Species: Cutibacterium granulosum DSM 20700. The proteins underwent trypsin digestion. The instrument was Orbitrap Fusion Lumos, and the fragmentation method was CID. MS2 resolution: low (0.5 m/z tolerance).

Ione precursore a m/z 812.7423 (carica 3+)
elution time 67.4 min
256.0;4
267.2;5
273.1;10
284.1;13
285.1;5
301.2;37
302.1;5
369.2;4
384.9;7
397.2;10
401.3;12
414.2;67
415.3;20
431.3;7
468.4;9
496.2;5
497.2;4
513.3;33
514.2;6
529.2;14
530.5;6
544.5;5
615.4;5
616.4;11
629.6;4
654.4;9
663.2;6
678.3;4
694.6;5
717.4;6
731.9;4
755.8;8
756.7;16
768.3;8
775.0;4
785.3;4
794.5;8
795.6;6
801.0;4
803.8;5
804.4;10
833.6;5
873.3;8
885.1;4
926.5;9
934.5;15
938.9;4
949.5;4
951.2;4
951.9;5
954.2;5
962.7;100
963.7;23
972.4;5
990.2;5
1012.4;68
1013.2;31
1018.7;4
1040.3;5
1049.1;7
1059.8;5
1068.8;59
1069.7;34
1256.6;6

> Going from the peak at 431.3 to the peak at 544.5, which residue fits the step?
Difference 113.2, in line with leucine or isoleucine (L/I) (residue mass 113.1).

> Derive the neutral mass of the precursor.
Neutral mass = 3 × (m/z − 1.00728) = 2435.205 Da.

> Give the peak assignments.
431.3: y4
544.5: y5 +L
615.4: y6 +A
755.8: y13++
962.7: y17++
1012.4: y18++ +V
1068.8: y19++ +L
301.2: b2 +NW
414.2: b3 +L
513.3: b4 +V
926.5: b8
284.1: b2-NH3
397.2: b3-NH3
496.2: b4-NH3
273.1: a2
415.3: b3 13C
514.2: b4 13C

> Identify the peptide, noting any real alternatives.
NWLVGNEIWQSHVEEALAQGR - 99%

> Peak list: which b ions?
b2, b3, b4 and b8.

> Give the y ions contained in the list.
y4, y5, y6, y13, y17, y18 and y19.

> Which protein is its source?
DNA-directed RNA polymerase subunit beta (rpoB, U1GE03), residues 44 to 64.